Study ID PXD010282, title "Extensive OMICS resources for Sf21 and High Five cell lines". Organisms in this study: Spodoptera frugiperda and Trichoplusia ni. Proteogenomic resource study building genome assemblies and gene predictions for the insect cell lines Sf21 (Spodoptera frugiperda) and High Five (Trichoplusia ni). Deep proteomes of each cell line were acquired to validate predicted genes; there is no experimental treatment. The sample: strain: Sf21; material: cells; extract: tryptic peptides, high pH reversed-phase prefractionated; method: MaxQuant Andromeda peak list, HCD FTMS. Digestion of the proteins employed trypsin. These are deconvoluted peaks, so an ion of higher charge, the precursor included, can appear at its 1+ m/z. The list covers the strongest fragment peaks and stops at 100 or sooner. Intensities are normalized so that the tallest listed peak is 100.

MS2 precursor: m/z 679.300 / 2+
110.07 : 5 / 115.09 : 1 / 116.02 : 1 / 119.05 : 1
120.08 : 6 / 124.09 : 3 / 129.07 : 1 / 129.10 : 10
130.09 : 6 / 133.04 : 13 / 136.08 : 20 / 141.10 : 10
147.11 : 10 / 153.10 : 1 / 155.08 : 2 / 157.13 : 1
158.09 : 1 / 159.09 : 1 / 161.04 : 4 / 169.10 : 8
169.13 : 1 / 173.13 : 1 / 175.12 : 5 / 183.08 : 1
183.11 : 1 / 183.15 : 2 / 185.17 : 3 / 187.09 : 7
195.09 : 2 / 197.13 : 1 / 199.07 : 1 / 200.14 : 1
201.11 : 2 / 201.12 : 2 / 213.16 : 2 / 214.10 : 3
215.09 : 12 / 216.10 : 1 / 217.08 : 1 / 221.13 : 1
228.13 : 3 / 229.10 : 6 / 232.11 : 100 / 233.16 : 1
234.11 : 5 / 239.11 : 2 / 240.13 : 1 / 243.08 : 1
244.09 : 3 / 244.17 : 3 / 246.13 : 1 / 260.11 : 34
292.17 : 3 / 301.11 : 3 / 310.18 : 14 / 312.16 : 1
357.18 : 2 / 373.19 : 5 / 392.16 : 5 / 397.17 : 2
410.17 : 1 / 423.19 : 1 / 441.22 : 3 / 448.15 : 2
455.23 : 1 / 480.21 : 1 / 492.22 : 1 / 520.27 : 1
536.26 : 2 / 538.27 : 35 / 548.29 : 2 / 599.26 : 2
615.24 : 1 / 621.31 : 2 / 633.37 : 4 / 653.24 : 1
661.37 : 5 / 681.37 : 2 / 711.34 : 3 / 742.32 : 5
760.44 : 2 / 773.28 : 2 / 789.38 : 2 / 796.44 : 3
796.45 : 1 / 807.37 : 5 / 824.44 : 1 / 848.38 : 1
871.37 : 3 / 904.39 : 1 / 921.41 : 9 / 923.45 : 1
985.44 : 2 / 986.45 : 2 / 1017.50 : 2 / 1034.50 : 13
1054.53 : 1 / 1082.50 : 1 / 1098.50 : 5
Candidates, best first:
  C[Carbamidomethyl]VLNEGM[Oxidation]PMYK	0.99
Theoretical neutral mass: 1356.5876 Da
Share of listed intensity explained: 67%
Bonds covered: 8 of 10
Observed mass: 1356.585 Da
Residues the ladder does not order: C1-V2, G6-M7
Peak labels: 129.10 -> y1-H2O+, 130.09 -> y1-NH3+, 133.04 -> a1+, 136.08 -> immonium Y, 147.11 -> y1+, 185.17 -> int(VL-CO), 200.14 -> int(LN-CO), 201.11 -> int(PM-CO), 213.16 -> int(VL), 216.10 -> int(NE-CO), 228.13 -> int(LN), 229.10 -> int(PM), 232.11 -> a2+, 244.09 -> int(NE), 260.11 -> b2+, 292.17 -> y2-H2O+, 301.11 -> int(NEG), 310.18 -> y2+, 357.18 -> int(LNE), 373.19 -> b3+, 392.16 -> int(PMY), 441.22 -> y3+, 538.27 -> y4+, 621.31 -> y5-CH4SO+, 742.32 -> y6+, 807.37 -> y7-CH4SO+, 871.37 -> y7+, 921.41 -> y8-CH4SO+, 1034.50 -> y9-CH4SO+, 1098.50 -> y9+